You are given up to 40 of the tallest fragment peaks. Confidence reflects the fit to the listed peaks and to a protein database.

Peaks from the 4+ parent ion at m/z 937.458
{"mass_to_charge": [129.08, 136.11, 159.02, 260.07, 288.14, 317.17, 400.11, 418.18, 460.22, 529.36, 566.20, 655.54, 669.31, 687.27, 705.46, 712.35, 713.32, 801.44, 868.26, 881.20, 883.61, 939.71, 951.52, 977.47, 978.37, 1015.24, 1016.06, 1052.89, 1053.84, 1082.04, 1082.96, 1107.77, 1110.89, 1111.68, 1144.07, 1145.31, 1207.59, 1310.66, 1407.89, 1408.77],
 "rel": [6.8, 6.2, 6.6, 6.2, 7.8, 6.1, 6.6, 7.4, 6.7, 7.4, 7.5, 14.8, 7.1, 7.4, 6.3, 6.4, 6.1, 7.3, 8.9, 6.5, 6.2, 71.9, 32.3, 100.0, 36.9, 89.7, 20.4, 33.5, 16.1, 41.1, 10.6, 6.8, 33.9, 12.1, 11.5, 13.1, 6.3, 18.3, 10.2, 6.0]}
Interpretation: GSGDTSSLIDPDTSLSELRDIYDLKDQIHDVEGR
Probability correct: 90%
Not ruled out: none found
PTMs: none; Elemental formula: C157H252N44O62; Matched intensity: 59%; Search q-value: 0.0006; From protein: Leucine-rich repeat flightless-interacting protein 2 (Lrrfip2, A0A668KLE1); Position in protein: 328-361; Species: Mus musculus; Neutral mass: 3745.803 Da
Annotated peaks:
ion	m/z
Y immonium	136.11
b4++	159.02
y5++	288.14
b4	317.17
b5-H2O	400.11
b5	418.18
y4	460.22
y11++	655.54
b8-H2O	687.27
b8	705.46
y6	712.35
y22+++	868.26
y25+++	977.47
y26+++ or b20-H2O++	1015.24
y27+++	1052.89
y28+++	1082.04
y18++	1107.77
y29+++	1110.89
b12	1145.31
y20++	1207.59
y24++	1407.89

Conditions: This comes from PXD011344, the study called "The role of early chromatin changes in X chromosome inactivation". Sample species: Mus musculus. The study examines the order of chromatin and transcription changes during X chromosome loss of activity, induced by doxycycline-driven Xist expression in female mouse embryonic stem cells. To find HDAC3 interaction partners, anti-FLAG immunoprecipitations from endogenously 3xFLAG-tagged HDAC3 cells were compared with untagged parental cells by label-free mass spectrometry, in five replicates each. Sample conditions: strain: TX1072 female embryonic stem cell line or derived clone; material: embryonic stem cell nuclear extract; extract: anti-FLAG immunoprecipitation, on-bead digest. For digestion, trypsin was used. The instrument was Orbitrap Fusion, and the fragmentation method was HCD. Fragment m/z values are accurate only to about 0.5.